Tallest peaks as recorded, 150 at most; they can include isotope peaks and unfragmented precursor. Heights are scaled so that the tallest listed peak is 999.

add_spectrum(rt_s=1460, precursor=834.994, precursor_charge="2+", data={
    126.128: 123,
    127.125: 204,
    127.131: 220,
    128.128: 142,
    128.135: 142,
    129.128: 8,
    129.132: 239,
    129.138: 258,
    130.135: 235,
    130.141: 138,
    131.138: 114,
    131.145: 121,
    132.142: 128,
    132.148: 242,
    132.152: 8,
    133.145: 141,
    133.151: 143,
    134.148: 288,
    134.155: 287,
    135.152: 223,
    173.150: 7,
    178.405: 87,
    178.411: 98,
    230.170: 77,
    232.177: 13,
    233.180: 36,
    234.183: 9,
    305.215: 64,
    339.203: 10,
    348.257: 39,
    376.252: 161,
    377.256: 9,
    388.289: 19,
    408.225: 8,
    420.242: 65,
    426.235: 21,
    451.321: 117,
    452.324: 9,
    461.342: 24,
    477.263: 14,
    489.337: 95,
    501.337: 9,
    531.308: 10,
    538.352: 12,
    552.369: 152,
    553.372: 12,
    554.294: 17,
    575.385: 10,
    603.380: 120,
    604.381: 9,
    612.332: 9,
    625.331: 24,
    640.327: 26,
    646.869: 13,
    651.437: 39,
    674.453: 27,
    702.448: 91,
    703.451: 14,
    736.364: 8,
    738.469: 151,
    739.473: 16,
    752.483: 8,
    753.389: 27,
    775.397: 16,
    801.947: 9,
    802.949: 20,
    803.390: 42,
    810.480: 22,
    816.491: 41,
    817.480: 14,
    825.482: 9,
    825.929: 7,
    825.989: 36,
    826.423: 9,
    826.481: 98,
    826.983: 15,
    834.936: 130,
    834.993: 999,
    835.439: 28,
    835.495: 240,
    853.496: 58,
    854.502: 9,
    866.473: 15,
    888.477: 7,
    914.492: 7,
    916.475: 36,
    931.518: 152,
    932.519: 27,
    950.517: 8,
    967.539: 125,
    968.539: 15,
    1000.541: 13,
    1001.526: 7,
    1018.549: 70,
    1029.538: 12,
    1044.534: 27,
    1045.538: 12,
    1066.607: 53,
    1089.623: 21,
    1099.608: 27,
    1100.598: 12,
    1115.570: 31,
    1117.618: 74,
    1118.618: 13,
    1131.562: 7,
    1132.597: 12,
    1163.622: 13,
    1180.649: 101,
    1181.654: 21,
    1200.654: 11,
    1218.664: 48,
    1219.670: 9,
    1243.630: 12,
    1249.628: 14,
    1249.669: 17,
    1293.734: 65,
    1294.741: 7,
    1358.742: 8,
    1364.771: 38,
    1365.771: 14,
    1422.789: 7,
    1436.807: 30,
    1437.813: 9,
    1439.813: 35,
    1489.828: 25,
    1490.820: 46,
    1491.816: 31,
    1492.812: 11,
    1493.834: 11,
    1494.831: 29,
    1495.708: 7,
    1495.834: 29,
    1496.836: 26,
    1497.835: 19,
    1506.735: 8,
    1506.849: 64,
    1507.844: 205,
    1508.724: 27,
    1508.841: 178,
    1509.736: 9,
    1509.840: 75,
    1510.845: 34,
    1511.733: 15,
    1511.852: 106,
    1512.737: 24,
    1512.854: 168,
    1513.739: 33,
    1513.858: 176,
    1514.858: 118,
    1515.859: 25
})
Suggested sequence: [+304.2071]-AINVNDSVTK[+304.2071]
Probability: 0.99
Modified residues: a TMTpro tag on the N-terminus and a TMTpro tag on K10 | Elemental formula: C60[13C]14H127N15[15N]4O23 | Bond coverage: 9 of 9 | Precursor neutral mass: 1667.973 Da | Cleavage: one end was not made by the enzyme | Order taken from the database: none
Peaks accounted for:
ion	m/z
y1	451.321
y2	552.369
y3	651.437
y4	738.469
y5	853.496
y6	967.539
y7	1066.607
y8	1180.649
y9	1293.734
b1	376.252
b2	489.337
b3	603.380
b4	702.448
b5	816.491
b6	931.518
b7	1018.549
b8	1117.618
b9	1218.664
y6-NH3	950.517
y8-NH3	1163.622
b6-NH3	914.492
b7-H2O	1000.541
b7-NH3	1001.526
b8-H2O	1099.608
b8-NH3	1100.598
b9-H2O	1200.654
a1	348.257
a2	461.342
a3	575.385
a4	674.453
a8	1089.623
parent-H2O(2+)	825.989
parent-NH3(2+)	826.481
parent(2+)	834.993
tag ion	305.215
tag reporter	126.128
tag reporter	127.125
tag reporter	127.131
tag reporter	128.128
tag reporter	128.135
tag reporter	129.128
tag reporter	129.132
tag reporter	129.138
tag reporter	130.135
tag reporter	130.141
tag reporter	131.138
tag reporter	131.145
tag reporter	132.142
tag reporter	132.148
tag reporter	132.152
tag reporter	133.145
tag reporter	133.151
tag reporter	134.148
tag reporter	134.155
tag reporter	135.152
b1 M+1	377.256
y1 M+1	452.324
y2 M+1	553.372
b3 M+1	604.381
b4 M+1	703.451
y4 M+1	739.473
parent-NH3(2+) M+1	826.983
parent(2+) M+1	835.495
y5 M+1	854.502
b6 M+1	932.519
y6 M+1	968.539
b8 M+1	1118.618
y8 M+1	1181.654
b9 M+1	1219.670
y9 M+1	1294.741

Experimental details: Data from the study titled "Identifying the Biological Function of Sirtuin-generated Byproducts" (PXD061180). Sample origin: Homo sapiens. Proteins were cut into peptides with trypsin. The mass spectrometer used was Orbitrap Fusion Lumos, with HCD as the fragmentation method.